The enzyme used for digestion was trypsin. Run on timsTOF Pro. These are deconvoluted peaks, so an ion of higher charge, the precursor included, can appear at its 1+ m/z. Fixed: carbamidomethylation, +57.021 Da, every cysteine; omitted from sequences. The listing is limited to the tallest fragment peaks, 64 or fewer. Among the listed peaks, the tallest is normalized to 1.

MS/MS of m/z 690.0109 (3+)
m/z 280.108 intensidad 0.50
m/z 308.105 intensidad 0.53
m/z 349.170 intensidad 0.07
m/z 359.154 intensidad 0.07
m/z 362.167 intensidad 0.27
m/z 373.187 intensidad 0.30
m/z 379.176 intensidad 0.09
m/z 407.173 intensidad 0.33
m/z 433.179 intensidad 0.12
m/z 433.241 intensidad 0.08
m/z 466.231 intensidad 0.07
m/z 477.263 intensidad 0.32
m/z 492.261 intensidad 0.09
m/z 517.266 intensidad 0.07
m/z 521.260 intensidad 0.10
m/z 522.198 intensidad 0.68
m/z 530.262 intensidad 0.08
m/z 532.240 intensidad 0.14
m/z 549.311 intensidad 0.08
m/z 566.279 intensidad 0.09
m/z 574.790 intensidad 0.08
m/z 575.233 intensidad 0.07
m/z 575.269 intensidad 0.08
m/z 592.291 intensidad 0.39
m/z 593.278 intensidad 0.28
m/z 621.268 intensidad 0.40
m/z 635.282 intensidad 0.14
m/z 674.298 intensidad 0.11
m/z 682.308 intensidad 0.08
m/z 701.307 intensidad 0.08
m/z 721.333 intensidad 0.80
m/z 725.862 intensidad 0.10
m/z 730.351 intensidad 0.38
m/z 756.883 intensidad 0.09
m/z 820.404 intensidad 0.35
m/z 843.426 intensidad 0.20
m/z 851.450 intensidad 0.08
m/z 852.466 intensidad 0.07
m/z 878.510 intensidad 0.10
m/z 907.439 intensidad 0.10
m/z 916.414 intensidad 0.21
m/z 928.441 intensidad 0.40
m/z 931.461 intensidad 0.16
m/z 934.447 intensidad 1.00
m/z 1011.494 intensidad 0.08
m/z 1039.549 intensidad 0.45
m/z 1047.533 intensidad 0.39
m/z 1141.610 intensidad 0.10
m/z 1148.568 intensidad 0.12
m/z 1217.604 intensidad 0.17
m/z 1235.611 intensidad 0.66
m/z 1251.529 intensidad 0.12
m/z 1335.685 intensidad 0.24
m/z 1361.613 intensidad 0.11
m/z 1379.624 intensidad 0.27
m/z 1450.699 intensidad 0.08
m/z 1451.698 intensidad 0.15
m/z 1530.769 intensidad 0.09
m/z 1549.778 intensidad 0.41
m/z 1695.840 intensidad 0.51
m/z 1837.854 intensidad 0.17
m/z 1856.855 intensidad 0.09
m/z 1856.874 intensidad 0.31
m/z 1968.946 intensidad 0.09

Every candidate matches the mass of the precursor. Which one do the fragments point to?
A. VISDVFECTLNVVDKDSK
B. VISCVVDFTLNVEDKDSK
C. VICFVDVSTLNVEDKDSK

C.

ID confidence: firm, 99%
Fragment annotation:
mz,ion
349.170,y3
477.263,y4
592.291,y5
721.333,y6
820.404,y7
934.447,y8
1047.533,y9
1148.568,y10
574.790,y10²⁺
1235.611,y11
1695.840,y15
928.441,y16²⁺
1968.946,y17
373.187,b3
575.269,y5-NH3
566.279,y10-NH3²⁺
1217.604,y11-H2O
1530.769,y14-H2O
1837.854,y16-H2O
280.108,internal CF-CO
308.105,internal CF
359.154,internal DKD
362.167,internal FVD
407.173,internal CFV
522.198,internal CFVD